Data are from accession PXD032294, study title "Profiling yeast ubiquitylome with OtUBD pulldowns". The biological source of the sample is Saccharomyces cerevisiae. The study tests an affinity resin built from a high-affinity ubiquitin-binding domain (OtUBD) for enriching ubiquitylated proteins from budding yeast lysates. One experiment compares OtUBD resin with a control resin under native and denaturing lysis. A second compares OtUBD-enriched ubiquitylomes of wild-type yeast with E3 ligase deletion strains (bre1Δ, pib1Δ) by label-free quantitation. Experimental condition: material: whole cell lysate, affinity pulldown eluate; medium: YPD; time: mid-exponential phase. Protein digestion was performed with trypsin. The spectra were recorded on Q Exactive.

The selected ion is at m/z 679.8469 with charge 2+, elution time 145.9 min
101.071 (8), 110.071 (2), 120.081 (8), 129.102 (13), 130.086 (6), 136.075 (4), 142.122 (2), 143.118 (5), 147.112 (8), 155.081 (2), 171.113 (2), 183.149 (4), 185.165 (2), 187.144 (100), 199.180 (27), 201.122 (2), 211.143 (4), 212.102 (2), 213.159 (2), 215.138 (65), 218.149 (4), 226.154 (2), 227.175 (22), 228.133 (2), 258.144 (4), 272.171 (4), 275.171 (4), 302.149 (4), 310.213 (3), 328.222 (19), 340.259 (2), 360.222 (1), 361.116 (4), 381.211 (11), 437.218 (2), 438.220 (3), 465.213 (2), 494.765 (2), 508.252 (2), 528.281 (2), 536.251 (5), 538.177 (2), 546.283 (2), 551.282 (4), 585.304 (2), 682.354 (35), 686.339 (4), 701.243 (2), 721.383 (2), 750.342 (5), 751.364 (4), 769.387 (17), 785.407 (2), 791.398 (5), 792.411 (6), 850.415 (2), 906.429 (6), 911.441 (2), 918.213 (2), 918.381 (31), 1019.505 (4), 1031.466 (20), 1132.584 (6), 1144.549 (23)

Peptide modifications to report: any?
Yes, the peptide has methylthio (MMTS) blocking on C5.

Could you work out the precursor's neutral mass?
Neutral mass: 1357.679 Da; formula: (m/z − 1.00728) × 2.

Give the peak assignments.
147.112 (y1+) | 218.149 (y2+) | 381.211 (y3+) | 528.281 (y4+) | 585.304 (y5+) | 682.354 (y6+) | 769.387 (y7+) | 918.381 (y8+) | 1031.466 (y9+) | 1144.549 (y10+) | 215.138 (b2+) | 328.222 (b3+) | 129.102 (y1-H2O+) | 130.086 (y1-NH3+) | 201.122 (y2-NH3+) | 310.213 (b3-H2O+) | 187.144 (a2+) | 155.081 (int. PG) | 199.180 (int. II-CO) | 227.175 (int. II) | 302.149 (int. PGF) | 340.259 (int. IIL) | 465.213 (int. PGFY) | 536.251 (int. PGFYA) | 120.081 (immonium F) | 136.075 (immonium Y)

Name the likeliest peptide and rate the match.
TIILC[+45.9877]SPGFYAK
Confidence in the match: 99%
Other candidates: -

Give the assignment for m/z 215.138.
At m/z 215.138: b2+, corresponding to the first 2 residues (TI), charge 1+.

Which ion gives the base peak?
What appears at m/z 187.144 is a2+, namely the first 2 residues (TI), charge 1+, minus CO.

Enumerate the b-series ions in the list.
b2 and b3.